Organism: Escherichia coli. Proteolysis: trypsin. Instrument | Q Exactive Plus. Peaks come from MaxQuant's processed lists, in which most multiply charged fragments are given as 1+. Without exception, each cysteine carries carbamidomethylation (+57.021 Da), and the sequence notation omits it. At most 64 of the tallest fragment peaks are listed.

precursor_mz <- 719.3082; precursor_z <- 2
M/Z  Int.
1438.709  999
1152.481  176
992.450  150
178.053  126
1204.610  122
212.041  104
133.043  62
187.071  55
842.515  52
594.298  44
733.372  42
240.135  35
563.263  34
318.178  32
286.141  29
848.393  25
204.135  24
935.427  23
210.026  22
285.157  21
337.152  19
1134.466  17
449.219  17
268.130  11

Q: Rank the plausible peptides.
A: EGVCGSDGLNMNGK
Assignment confidence: very strong

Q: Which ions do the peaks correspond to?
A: y2 204.135, y3 318.178, y4 449.219, y5 563.263, y7 733.372, y8 848.393, y9 935.427, y10 992.450, y11 1152.481, b2 187.071, b3 286.141, y11-H2O 1134.466, b3-H2O 268.130, int. GLN 285.157, immonium C(cam) 133.043